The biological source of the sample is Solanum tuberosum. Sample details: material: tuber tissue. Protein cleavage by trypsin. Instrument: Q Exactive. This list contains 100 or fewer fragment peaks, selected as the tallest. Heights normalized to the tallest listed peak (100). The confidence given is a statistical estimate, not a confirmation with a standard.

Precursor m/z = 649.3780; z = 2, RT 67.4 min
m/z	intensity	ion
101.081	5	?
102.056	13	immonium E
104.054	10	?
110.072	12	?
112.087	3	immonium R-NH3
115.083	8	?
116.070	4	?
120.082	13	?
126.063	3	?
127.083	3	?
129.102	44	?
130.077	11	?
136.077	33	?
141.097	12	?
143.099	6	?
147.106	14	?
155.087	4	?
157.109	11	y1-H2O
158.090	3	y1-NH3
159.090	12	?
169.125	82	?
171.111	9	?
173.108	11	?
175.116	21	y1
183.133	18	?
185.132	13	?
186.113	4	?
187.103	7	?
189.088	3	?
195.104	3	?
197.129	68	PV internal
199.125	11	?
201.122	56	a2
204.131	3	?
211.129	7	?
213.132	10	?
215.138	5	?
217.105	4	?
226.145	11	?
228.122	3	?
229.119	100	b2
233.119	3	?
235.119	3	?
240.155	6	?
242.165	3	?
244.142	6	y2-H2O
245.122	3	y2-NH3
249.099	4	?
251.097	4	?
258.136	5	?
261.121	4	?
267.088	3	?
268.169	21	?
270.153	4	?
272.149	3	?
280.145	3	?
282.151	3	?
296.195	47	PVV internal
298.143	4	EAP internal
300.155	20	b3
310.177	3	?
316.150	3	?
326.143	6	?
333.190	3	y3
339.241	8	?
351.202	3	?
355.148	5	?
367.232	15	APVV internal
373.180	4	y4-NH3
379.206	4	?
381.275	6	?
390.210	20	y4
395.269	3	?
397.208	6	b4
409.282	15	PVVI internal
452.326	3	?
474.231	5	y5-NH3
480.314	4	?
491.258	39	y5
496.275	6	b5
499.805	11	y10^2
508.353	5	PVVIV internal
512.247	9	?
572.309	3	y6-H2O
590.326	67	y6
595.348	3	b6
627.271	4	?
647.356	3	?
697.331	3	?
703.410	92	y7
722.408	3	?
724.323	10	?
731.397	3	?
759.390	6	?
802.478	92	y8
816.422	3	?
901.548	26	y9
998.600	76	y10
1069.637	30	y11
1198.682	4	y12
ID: VEAPVVIVTGASR
Certainty: 0.99
Mods: none | Formula: C57H100N16O18 | Precursor mass error: +1.0 ppm | Share of listed intensity explained: 61% | Bond coverage: 11 of 12 | Observed mass: 1296.741 Da